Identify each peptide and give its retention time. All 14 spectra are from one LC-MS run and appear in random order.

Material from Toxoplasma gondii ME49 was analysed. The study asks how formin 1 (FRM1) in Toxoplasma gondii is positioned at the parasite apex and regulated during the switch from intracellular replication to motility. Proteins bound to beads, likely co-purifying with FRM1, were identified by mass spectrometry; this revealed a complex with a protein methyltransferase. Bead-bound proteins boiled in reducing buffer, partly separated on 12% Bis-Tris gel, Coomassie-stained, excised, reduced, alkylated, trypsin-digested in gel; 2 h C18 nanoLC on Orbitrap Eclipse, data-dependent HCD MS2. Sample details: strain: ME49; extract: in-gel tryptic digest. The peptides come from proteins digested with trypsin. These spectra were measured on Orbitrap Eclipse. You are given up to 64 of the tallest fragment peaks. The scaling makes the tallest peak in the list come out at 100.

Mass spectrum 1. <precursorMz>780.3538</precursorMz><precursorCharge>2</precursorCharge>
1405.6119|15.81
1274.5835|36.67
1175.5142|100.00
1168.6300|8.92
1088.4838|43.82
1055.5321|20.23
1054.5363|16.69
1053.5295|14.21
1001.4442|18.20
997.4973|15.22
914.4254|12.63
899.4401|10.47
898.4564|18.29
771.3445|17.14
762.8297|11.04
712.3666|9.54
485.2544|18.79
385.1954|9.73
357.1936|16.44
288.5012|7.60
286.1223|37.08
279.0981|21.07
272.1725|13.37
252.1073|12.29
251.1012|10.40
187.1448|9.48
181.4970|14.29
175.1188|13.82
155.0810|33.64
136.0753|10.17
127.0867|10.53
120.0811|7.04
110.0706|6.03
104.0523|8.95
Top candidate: GPMVSSSWQDFYR [99%]
Peak labels:
1175.5142 y9
1088.4838 y8
286.1223 b3
1274.5835 y10
155.0810 b2
485.2544 y3
1001.4442 y7
771.3445 prec-H2O 2+
357.1936 a4
1405.6119 y11
175.1188 y1
914.4254 y6
127.0867 a2
136.0753 Y immonium
385.1954 b4
104.0523 M immonium
120.0811 F immonium
RT: 77.2 min

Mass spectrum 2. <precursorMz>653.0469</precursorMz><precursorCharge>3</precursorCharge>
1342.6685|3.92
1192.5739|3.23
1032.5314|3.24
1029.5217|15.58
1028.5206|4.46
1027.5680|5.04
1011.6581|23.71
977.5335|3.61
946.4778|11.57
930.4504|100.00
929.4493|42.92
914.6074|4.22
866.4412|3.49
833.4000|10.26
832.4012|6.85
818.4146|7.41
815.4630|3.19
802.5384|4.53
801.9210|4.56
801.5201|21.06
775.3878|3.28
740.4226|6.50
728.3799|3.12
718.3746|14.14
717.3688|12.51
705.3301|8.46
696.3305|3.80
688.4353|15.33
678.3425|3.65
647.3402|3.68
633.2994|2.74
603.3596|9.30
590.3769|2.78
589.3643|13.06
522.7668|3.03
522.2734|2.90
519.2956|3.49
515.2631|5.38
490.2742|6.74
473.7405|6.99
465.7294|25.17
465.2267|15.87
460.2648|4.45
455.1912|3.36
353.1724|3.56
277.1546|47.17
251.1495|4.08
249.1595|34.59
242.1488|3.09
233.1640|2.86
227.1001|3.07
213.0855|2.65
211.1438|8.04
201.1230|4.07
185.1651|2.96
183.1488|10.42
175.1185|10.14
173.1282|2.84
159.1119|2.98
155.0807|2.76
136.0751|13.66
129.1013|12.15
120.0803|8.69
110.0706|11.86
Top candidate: IHHTTDLQPLLVSTILR [99%]
Peak labels:
929.4493 b8-NH3
1011.6581 y9
801.5201 y7
465.2267 b8-NH3 2+
688.4353 y6
589.3643 y5
110.0706 H immonium
946.4778 b8
175.1185 y1
705.3301 b6
818.4146 b7
473.7405 b8 2+
914.6074 y8
251.1495 b2
353.1724 b6 2+
455.1912 internal-HTTD
522.2734 b9 2+
RT: 80.2 min

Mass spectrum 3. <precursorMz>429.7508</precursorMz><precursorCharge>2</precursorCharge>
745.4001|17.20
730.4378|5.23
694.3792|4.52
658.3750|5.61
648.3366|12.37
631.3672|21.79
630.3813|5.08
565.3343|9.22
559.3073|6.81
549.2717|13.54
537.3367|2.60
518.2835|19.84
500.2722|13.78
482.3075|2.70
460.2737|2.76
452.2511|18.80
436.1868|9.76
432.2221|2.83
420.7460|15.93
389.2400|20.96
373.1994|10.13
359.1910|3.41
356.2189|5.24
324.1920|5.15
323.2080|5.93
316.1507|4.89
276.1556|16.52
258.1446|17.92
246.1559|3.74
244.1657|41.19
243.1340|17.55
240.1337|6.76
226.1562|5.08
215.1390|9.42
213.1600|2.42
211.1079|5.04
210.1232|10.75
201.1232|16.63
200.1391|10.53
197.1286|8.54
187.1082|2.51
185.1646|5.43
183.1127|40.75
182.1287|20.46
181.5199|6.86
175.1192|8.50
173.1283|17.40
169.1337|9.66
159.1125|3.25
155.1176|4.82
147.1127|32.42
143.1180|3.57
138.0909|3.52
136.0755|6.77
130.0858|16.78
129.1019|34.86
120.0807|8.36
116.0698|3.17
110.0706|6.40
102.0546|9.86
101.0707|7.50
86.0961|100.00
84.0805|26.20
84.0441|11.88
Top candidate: QVLELEK [99%]
Peak labels:
86.0961 L/I immonium
129.1019 y1-H2O
147.1127 y1
84.0805 K-NH3 immonium
631.3672 y5
389.2400 y3
518.2835 y4
452.2511 b4-H2O
258.1446 y2-H2O
243.1340 internal-LE
130.0858 y1-NH3
276.1556 y2
420.7460 prec-H2O 2+
500.2722 y4-H2O
84.0441 E-H2O immonium
210.1232 b2-H2O
200.1391 a2
102.0546 E immonium
215.1390 internal-LE-CO
565.3343 b5-H2O
101.0707 a1
323.2080 b3-H2O
185.1646 internal-VL-CO
356.2189 internal-LEL
730.4378 y6
324.1920 b3-NH3
211.1079 b2-NH3
694.3792 b6-H2O
213.1600 internal-VL
RT: 31.2 min

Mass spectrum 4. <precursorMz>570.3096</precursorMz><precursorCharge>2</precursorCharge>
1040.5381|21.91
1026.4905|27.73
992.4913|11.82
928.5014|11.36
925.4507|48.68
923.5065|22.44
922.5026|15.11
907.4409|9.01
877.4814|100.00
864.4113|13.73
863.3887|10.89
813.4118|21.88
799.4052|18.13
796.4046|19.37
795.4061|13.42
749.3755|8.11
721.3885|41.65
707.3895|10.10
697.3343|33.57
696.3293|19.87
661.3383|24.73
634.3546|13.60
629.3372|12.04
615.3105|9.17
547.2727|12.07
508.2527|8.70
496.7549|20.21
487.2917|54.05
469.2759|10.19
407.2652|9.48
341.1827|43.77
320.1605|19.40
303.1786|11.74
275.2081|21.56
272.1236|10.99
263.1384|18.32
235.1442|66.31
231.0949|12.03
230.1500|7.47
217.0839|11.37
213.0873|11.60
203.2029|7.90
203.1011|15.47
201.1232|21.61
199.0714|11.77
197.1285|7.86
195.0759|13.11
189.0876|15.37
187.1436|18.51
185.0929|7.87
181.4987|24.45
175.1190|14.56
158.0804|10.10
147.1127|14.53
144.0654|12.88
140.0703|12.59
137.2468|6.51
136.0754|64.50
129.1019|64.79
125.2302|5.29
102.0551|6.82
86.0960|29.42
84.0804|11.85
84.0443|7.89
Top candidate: VYGVSFPDKK [99%]
Peak labels:
877.4814 y8
235.1442 a2
129.1019 y1-H2O
136.0754 Y immonium
487.2917 y4
341.1827 internal-PDK
721.3885 y6
1040.5381 y9
275.2081 y2
320.1605 b3
263.1384 b2
147.1127 y1
634.3546 y5
84.0804 K-NH3 immonium
469.2759 y4-H2O
RT: 37.6 min

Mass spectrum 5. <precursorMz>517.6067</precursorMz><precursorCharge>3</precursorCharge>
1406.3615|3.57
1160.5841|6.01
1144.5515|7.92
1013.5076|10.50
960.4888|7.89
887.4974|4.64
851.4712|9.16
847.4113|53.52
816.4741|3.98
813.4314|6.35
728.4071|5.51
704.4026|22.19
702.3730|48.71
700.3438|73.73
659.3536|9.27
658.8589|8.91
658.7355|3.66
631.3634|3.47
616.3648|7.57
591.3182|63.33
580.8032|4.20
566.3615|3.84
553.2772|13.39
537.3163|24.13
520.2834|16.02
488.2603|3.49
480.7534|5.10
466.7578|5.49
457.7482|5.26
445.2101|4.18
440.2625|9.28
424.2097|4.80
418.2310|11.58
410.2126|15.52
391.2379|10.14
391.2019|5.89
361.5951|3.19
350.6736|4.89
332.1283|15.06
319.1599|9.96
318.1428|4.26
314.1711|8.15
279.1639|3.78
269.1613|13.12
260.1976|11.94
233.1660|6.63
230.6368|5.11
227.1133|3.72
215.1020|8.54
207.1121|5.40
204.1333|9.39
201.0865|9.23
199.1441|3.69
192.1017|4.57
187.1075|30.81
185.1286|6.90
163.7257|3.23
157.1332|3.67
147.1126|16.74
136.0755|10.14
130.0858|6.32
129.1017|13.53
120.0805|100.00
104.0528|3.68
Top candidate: FSRPPDFLAEMLK [99%]
Peak labels:
120.0805 F immonium
700.3438 b6
591.3182 y5
847.4113 b7
702.3730 y12 2+
704.4026 y6
147.1126 y1
520.2834 y4
332.1283 internal-AEM
129.1017 y1-H2O
260.1976 y2
1013.5076 b9-H2O
391.2379 y3
201.0865 internal-AE
851.4712 y7
658.8589 y11 2+
314.1711 internal-LAE
960.4888 b8
185.1286 internal-LA
130.0858 y1-NH3
1160.5841 b10
391.2019 b3
207.1121 a2
480.7534 b8 2+
350.6736 b6 2+
424.2097 b7 2+
580.8032 y10 2+
445.2101 internal-LAEM
104.0528 M immonium
157.1332 internal-LA-CO
488.2603 b4
RT: 88.8 min

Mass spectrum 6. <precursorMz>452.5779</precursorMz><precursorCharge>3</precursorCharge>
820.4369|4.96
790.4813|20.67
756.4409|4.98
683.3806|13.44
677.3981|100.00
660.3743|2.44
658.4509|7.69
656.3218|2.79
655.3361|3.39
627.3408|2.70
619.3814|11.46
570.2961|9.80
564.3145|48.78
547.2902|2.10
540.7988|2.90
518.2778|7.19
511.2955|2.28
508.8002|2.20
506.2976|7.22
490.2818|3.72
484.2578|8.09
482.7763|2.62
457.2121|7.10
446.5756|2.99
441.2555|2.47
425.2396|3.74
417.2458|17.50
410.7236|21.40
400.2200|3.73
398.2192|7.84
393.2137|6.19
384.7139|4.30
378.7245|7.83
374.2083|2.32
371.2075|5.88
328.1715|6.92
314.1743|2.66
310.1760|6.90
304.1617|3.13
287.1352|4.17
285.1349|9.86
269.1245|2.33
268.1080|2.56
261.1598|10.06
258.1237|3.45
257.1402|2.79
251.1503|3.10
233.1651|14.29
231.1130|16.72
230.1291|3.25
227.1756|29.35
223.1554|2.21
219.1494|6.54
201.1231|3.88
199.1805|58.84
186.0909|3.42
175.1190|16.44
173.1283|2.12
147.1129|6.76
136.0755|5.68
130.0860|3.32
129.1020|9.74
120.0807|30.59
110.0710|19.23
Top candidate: QFLFHLIM(ox)YK [99%]
Peak labels:
120.0807 F immonium
410.7236 y6 2+
110.0710 H immonium
683.3806 y5
619.3814 y5-CH4SO
570.2961 y4
129.1020 y1-H2O
484.2578 y7 2+
398.2192 internal-LFH
378.7245 y6-CH4SO 2+
506.2976 y4-CH4SO
518.2778 b4-H2O
457.2121 y3
328.1715 b5-H2O 2+
310.1760 y2
147.1129 y1
393.2137 y3-CH4SO
371.2075 b3-H2O
136.0755 Y immonium
756.4409 y6-CH4SO
820.4369 y6
384.7139 b6-H2O 2+
258.1237 b2-H2O
655.3361 b5-H2O
130.0860 y1-NH3
446.5756 prec-H2O 3+
540.7988 y8 2+
656.3218 b5-NH3
441.2555 b7-H2O 2+
374.2083 internal-LIM(ox)
508.8002 y8-CH4SO 2+
Another precursor seems to contribute: LLLFIER (2+), giving y1 175.1190, b2 227.1756, y2 304.1617, y3 417.2458, y4 564.3145, y5 677.3981, y6 790.4813
RT: 79.4 min

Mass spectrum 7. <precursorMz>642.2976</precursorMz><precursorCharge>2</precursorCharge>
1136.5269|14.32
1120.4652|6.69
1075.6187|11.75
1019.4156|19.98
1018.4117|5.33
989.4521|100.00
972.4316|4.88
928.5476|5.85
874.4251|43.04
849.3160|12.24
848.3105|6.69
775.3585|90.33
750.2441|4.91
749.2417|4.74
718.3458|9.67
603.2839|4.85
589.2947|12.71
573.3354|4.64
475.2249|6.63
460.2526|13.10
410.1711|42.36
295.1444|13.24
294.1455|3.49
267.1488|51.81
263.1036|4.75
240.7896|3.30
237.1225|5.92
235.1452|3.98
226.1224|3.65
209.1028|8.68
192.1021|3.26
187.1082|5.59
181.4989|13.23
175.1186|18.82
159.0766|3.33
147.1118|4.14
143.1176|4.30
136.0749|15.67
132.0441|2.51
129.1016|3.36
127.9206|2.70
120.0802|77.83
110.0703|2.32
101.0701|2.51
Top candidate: FFDVGEEGLDR [99%]
Peak labels:
989.4521 y9
775.3585 y7
120.0802 F immonium
267.1488 a2
874.4251 y8
410.1711 b3
175.1186 y1
1136.5269 y10
295.1444 b2
460.2526 y4
589.2947 y5
718.3458 y6
972.4316 y9-NH3
263.1036 internal-FD
RT: 69.2 min

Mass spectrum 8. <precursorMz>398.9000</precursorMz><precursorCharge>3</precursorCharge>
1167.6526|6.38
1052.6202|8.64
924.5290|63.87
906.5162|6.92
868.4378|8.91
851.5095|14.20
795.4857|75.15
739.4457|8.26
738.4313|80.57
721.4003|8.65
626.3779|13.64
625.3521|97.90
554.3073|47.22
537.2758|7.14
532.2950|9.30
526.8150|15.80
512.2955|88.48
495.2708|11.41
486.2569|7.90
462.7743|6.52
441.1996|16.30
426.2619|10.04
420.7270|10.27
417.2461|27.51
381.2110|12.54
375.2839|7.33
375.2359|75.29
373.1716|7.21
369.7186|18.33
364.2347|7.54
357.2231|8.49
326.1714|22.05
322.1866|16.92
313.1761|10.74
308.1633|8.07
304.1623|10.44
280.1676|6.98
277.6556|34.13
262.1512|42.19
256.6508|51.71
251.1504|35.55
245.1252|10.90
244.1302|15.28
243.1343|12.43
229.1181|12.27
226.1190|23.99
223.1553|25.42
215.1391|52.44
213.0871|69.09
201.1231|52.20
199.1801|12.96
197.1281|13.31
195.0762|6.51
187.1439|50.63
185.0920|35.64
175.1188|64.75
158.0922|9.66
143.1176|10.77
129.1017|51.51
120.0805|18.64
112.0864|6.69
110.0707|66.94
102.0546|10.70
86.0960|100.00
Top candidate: LETLLAHLER [99%]
Peak labels:
86.0960 L/I immonium
625.3521 y5
738.4313 y6
110.0707 H immonium
175.1188 y1
215.1391 a2
554.3073 y4
251.1504 internal-HL
277.6556 y4 2+
417.2461 y3
223.1553 internal-HL-CO
326.1714 b3-H2O
369.7186 y6 2+
322.1866 internal-LAH
851.5095 y7
243.1343 b2
313.1761 y5 2+
102.0546 E immonium
304.1623 y2
426.2619 y7 2+
158.0922 y1-NH3
532.2950 y9-H2O 2+
721.4003 y6-NH3
537.2758 y4-NH3
112.0864 R-NH3 immonium
Another precursor seems to contribute: VPDLDKEGLLHISR (4+), giving b2 197.1281, y2 262.1512, y3 375.2359, y4 512.2955, y7 795.4857, y8 924.5290, y9 1052.6202, y10 1167.6526
RT: 59.8 min

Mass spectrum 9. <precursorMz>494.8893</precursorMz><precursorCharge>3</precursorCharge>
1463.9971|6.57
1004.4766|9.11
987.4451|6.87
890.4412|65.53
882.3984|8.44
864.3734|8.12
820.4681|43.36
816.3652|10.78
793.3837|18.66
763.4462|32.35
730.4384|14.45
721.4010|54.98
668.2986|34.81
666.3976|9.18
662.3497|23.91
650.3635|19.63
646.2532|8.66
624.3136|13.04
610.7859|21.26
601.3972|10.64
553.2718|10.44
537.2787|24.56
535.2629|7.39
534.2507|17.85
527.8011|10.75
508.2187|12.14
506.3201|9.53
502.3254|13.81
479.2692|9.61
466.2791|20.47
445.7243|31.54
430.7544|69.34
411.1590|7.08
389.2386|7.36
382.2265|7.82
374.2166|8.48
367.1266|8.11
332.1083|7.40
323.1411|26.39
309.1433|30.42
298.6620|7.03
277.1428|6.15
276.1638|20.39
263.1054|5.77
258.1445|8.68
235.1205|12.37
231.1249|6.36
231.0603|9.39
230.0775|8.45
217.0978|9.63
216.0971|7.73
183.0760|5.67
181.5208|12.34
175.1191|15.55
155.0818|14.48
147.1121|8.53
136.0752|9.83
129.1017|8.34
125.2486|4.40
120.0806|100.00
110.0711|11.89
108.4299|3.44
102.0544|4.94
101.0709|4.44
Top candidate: FDDTNPMKEETR [99%]
Peak labels:
120.0806 F immonium
890.4412 y7
668.2986 y11 2+
445.7243 y7 2+
662.3497 y5
610.7859 y10 2+
276.1638 y2
793.3837 y6
534.2507 y4
175.1191 y1
553.2718 y9 2+
1004.4766 y8
646.2532 b11-NH3 2+
332.1083 internal-DDT
987.4451 y8-NH3
263.1054 b2
102.0544 E immonium
RT: 27.8 min

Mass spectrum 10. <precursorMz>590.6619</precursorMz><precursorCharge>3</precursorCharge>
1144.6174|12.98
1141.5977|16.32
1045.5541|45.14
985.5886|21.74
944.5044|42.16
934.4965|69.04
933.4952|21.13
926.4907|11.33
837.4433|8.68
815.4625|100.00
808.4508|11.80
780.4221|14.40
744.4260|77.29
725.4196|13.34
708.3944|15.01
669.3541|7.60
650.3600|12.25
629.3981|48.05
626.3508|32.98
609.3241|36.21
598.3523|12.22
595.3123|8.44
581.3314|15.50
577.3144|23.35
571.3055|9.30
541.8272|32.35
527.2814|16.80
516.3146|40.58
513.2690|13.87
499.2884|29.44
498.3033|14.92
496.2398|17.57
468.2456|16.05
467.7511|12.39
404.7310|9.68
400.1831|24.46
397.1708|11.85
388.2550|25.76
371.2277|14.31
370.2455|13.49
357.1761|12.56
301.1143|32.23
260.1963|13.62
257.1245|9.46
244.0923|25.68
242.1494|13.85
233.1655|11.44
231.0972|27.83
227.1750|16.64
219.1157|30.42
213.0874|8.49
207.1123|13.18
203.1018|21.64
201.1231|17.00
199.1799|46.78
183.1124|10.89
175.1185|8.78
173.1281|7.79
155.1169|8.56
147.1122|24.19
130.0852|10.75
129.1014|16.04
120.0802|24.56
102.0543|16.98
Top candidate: LLNEGVVTEADLQQLK [99%]
Peak labels:
815.4625 y7
744.4260 y6
629.3981 y5
199.1799 a2
1045.5541 y9
944.5044 y8
516.3146 y4
609.3241 b6-NH3
626.3508 b6
301.1143 internal-NEG
499.2884 y4-NH3
231.0972 internal-TE
388.2550 y3
244.0923 internal-NE
400.1831 internal-NEGV
147.1122 y1
203.1018 internal-TE-CO
201.1231 internal-VT
102.0543 E immonium
527.2814 b5
227.1750 b2
129.1014 y1-H2O
708.3944 b7-NH3
498.3033 y4-H2O
371.2277 y3-NH3
242.1494 internal-LQ
260.1963 y2
370.2455 y3-H2O
725.4196 b7
1144.6174 y10
357.1761 internal-LNE
598.3523 a6
808.4508 b8-H2O
926.4907 y8-H2O
183.1124 internal-VT-H2O
130.0852 y1-NH3
257.1245 internal-QQ
213.0874 internal-TE-H2O
173.1281 internal-VT-CO
RT: 79.2 min

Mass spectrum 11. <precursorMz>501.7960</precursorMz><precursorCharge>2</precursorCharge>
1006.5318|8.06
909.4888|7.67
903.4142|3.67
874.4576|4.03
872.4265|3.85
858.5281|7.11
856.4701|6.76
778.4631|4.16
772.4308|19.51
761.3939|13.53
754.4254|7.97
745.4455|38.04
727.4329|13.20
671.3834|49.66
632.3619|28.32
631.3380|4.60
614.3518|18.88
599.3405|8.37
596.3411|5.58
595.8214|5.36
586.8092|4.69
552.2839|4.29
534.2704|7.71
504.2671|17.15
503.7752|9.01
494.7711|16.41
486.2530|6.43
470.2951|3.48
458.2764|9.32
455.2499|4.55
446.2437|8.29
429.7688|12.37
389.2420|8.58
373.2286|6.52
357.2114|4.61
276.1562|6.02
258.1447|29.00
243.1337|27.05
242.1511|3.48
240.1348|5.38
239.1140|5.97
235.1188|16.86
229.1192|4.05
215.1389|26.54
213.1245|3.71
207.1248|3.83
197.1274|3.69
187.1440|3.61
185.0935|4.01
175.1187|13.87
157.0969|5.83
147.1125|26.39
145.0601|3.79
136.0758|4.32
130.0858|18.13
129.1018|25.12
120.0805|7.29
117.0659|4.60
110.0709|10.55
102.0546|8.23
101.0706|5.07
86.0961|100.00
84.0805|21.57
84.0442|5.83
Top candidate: SGLLKDLEK [99%]
Peak labels:
86.0961 L/I immonium
745.4455 y6
258.1447 b3
632.3619 y5
243.1337 internal-LE
215.1389 internal-LE-CO
147.1125 y1
129.1018 y1-H2O
84.0805 K-NH3 immonium
614.3518 b6
130.0858 y1-NH3
504.2671 y4
727.4329 b7
429.7688 y7 2+
458.2764 y8 2+
389.2420 y3
102.0546 E immonium
858.5281 y7
856.4701 b8
373.2286 y6 2+
486.2530 y4-H2O
276.1562 y2
84.0442 E-H2O immonium
596.3411 b6-H2O
240.1348 b3-H2O
357.2114 internal-LKD
117.0659 a2
229.1192 internal-DL
145.0601 b2
470.2951 internal-LLKD
RT: 33.3 min

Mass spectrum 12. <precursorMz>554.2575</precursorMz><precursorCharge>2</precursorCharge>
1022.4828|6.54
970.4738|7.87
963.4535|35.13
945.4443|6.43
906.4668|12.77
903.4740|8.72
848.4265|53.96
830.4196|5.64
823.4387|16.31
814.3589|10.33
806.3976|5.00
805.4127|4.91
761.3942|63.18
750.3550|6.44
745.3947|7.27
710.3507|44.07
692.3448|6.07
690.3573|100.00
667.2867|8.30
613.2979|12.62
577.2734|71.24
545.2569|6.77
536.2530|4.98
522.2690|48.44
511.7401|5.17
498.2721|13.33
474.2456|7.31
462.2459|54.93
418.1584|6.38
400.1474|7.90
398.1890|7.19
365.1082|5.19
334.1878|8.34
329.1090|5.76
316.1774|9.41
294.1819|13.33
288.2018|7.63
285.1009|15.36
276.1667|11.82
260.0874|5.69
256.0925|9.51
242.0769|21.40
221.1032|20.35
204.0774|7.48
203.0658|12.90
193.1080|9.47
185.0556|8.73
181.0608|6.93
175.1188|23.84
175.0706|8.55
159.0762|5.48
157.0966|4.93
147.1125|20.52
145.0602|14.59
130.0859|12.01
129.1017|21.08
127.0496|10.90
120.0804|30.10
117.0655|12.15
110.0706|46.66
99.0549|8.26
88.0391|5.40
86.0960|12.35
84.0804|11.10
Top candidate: GSDSALDWTR [99%]
Peak labels:
690.3573 y5
577.2734 y4
761.3942 y6
462.2459 y3
848.4265 y7
963.4535 y8
175.1188 y1
242.0769 b3-H2O
145.0602 b2
203.0658 internal-SD
86.0960 L/I immonium
117.0655 a2
276.1667 y2
127.0496 b2-H2O
185.0556 internal-SD-H2O
175.0706 internal-SD-CO
400.1474 b5-H2O
545.2569 prec-H2O 2+
945.4443 y8-H2O
418.1584 b5
329.1090 b4-H2O
260.0874 b3
830.4196 y7-H2O
159.0762 internal-SA
88.0391 D immonium
RT: 45.3 min

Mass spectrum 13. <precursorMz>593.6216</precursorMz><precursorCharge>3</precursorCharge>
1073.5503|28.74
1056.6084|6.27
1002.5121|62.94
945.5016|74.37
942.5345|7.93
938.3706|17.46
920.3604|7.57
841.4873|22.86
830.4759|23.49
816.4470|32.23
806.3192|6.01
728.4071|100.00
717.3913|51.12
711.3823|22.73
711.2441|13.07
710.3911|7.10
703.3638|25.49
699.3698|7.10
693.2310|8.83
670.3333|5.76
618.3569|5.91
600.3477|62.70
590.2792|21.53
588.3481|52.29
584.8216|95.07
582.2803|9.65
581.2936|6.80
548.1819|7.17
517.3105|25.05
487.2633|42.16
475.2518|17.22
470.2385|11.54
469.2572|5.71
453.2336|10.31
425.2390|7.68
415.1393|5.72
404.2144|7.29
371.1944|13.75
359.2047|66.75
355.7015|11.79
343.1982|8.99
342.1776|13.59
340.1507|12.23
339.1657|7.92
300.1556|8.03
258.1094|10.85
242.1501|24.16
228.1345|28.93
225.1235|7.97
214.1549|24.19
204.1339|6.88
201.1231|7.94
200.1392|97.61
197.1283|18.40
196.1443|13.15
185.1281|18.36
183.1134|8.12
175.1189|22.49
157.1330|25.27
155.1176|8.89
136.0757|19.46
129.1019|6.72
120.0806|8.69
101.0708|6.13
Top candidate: NIYDGC(cam)NTLQIQPSR [99%]
Peak labels:
728.4071 y6
200.1392 a2
359.2047 y3
600.3477 y5
487.2633 y4
228.1345 b2
841.4873 y7
711.3823 y6-NH3
175.1189 y1
136.0757 Y immonium
938.3706 b8
342.1776 y3-NH3
355.7015 y6-H2O 2+
470.2385 y4-NH3
343.1982 internal-TLQ
942.5345 y8
920.3604 b8-H2O
710.3911 y6-H2O
101.0708 Q immonium
469.2572 y4-H2O
Another precursor seems to contribute: QLDLEASAALR (2+), giving b2 242.1501, y5 517.3105, y6 588.3481, y7 717.3913, y8 830.4759, y9 945.5016
RT: 60.5 min

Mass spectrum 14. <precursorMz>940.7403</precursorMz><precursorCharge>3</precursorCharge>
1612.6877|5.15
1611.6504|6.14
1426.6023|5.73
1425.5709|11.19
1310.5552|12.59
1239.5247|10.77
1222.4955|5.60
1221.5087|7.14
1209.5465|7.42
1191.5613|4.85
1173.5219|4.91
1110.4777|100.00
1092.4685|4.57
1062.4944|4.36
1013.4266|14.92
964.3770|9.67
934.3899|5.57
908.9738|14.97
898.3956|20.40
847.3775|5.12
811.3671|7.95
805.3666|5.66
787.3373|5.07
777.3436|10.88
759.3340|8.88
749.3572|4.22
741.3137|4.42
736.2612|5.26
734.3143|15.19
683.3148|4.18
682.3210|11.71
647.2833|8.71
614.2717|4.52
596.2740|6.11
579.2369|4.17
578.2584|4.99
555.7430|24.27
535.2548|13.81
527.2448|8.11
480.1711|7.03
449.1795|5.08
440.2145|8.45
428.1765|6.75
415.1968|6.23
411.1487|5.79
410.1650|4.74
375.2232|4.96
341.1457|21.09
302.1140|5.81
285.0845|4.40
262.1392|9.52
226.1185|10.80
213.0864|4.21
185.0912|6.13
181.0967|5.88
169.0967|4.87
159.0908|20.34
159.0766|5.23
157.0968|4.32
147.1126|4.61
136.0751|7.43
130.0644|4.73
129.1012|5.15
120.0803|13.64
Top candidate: YSSPQDVSPTFWDAEPDSEFC(cam)LDK [99%]
Peak labels:
1110.4777 y9
555.7430 y9 2+
341.1457 internal-PQD
898.3956 y7
159.0908 W immonium
1013.4266 y8
535.2548 y4
120.0803 F immonium
1310.5552 y11
682.3210 y5
1425.5709 y12
777.3436 b7
226.1185 internal-PQ
1239.5247 y10
262.1392 y2
759.3340 b7-H2O
647.2833 internal-PTFWD
440.2145 internal-PQDV
527.2448 internal-PQDVS
811.3671 y6
136.0751 Y immonium
1209.5465 b11
1221.5087 y10-H2O
428.1765 internal-SPQD
1611.6504 y13
185.0912 internal-SP
302.1140 internal-WD
1222.4955 y10-NH3
736.2612 internal-PDSEFC(cam)
129.1012 y1-H2O
449.1795 internal-FWD
375.2232 y3
147.1126 y1
1092.4685 y9-H2O
157.0968 internal-SP-CO
213.0864 internal-PD
RT: 94.7 min